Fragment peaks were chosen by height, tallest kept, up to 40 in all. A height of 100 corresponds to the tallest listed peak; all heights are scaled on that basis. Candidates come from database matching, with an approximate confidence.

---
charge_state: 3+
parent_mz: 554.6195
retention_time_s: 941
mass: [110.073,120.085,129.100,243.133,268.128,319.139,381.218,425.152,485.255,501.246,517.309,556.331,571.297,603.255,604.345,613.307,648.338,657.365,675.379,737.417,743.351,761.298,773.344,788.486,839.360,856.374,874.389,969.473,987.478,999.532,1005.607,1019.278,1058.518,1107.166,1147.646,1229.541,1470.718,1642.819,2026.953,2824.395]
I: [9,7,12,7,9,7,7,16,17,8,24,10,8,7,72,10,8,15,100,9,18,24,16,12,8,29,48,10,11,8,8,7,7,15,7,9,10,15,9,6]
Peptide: LSFHQGCTIASQRLT - almost certain
Calculated monoisotopic mass: 1660.8355 Da | Matched intensity: 60% | Backbone bonds with an ion: 7 of 14 | Species: Homo sapiens | Neutral mass: 1660.837 Da
Marked peaks: 517.309 (y4) | 604.345 (y5) | 675.379 (y6) | 788.486 (y7) | 485.255 (b4) | 243.133 (b4++) | 613.307 (b5) | 773.344 (b7) | 874.389 (b8) | 987.478 (b9) | 1058.518 (b10) | 657.365 (y6-H2O) | 856.374 (b8-H2O) | 969.473 (b9-H2O) | 110.073 (imm(H))

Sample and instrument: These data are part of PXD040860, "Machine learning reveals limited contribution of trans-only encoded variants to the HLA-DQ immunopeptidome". Sample: Homo sapiens. Conditions of this sample: run type: fraction series; strain: IHW09013; material: HLA-homozygous B lymphoblastoid cells; medium: RPMI with 15% fetal bovine serum and sodium pyruvate; extract: HLA-DQ-bound peptides (SPVL3 antibody affinity eluate); fraction: RP-HPLC fraction 21. Was there a digestion step? No, the peptides were measured without protease treatment. The mass spectrometer was TripleTOF 5600.